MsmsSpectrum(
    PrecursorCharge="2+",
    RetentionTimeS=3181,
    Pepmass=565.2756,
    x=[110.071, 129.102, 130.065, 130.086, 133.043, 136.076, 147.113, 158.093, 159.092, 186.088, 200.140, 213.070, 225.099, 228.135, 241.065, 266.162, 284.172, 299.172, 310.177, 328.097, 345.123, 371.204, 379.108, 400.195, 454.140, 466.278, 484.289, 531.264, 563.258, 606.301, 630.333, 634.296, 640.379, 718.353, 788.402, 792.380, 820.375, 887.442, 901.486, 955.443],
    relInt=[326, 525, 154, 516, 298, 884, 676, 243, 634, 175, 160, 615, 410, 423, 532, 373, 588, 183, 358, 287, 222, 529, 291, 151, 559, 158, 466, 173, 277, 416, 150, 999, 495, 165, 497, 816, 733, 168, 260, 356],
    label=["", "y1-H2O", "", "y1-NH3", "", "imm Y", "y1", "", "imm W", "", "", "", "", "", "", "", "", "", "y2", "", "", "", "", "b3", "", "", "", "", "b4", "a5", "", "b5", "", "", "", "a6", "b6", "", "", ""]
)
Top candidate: RENYAWYK (prob. 99%)
Mods: none
Chemical formula: C53H72N14O14
Calculated monoisotopic mass: 1128.5352 Da
Share of listed intensity explained: 43%
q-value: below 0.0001
From protein: Uncharacterized protein (HMPREF0397_0595, D5RBL0)
Measured neutral mass: 1128.537 Da
Another precursor seems to contribute: INLGTVNQNR/2 at m/z 564.81, with b2 228.14, y4 531.26, y5 630.33, y7 788.40, y8 901.49

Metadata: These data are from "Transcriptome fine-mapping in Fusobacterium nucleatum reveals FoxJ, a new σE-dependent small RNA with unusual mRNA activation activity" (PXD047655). Organism(s): Fusobacterium nucleatum subsp. nucleatum ATCC 23726. Experimental condition: strain: ATCC 23726; material: cells; genome: NZ_CP028109.1. enzyme=trypsin. Recorded with HCD fragmentation (instrument: Orbitrap Fusion).